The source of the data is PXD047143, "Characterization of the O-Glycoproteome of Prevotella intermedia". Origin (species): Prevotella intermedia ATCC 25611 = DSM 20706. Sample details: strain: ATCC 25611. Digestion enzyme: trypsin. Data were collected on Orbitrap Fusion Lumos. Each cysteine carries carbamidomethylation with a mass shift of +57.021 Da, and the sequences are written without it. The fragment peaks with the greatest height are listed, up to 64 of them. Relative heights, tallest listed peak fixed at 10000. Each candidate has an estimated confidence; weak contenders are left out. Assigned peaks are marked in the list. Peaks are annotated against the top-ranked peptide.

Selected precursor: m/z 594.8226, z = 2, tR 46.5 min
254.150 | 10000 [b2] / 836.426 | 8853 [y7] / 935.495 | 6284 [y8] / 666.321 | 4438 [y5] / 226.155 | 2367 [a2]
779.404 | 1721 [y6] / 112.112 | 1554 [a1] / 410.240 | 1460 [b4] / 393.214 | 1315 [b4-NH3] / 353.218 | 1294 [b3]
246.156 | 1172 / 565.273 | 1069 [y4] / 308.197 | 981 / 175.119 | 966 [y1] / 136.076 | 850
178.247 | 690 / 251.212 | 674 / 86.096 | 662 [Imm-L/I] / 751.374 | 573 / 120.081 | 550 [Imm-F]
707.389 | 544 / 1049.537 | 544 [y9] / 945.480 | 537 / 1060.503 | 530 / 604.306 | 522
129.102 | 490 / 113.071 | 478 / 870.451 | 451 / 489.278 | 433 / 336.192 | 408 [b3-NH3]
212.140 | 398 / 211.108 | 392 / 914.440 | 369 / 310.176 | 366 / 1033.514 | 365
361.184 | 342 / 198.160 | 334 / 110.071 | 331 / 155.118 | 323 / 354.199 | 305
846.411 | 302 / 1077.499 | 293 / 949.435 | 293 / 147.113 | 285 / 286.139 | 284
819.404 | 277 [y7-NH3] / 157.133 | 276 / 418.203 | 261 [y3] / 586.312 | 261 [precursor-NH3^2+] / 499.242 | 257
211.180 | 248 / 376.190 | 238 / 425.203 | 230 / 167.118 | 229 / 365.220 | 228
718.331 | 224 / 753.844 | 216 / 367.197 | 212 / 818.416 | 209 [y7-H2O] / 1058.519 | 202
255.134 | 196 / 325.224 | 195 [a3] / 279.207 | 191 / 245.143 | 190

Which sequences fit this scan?
[+26.0157]-INVGLTFNER (confidence 85%)

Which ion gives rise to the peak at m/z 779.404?
You are looking at y6 at m/z 779.404, which corresponds to the last 6 residues (LTFNER), charge 1+.

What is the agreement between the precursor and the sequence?
The calculated m/z equals 594.8222; accordingly, the error equals +0.7 ppm.

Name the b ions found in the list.
b2, b3 and b4.

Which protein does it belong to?
Outer membrane protein (CTM50_03145, A0A2D3NAY9), residues 418 to 427 (other genes whose proteins hold it: 13).